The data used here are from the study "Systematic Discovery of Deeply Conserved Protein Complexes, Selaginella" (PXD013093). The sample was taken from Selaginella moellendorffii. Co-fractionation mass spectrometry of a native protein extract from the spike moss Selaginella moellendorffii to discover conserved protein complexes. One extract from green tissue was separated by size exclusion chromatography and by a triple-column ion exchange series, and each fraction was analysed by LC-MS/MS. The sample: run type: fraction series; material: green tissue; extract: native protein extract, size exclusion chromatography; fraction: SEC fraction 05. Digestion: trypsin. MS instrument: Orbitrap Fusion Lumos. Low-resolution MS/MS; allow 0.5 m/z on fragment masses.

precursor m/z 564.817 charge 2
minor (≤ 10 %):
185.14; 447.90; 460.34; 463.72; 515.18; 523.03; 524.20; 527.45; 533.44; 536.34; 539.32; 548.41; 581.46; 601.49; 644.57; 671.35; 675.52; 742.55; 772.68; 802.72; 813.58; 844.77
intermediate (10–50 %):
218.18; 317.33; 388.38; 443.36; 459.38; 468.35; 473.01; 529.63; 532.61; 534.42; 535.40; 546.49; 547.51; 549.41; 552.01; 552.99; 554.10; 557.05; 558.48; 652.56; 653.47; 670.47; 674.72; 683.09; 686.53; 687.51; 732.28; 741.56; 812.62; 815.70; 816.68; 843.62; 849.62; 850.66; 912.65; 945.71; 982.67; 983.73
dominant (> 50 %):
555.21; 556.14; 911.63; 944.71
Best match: AIEEQVAAVAK - 99%
Modifications: none | Formula: C49H85N13O17 | Calculated monoisotopic mass: 1127.6186 Da | Share of listed intensity explained: 57% | Cleavages seen: 10 of 10 | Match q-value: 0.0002 | Neutral mass: 1127.619 Da | Order taken from the database: none
Identified fragments:
185.14 b2
218.18 y2
317.33 y3
388.38 y4
443.36 b4
459.38 y5
460.34 y5 iso1
473.01 y9 2+
529.63 y10 2+
558.48 y6
652.56 b6-H2O
653.47 b6-NH3
670.47 b6
671.35 b6 iso1
686.53 y7
687.51 y7 iso1
741.56 b7
742.55 b7 iso1
812.62 b8
813.58 b8 iso1
815.70 y8
816.68 y8 iso1
911.63 b9
912.65 b9 iso1
944.71 y9
945.71 y9 iso1
982.67 b10
983.73 b10 iso1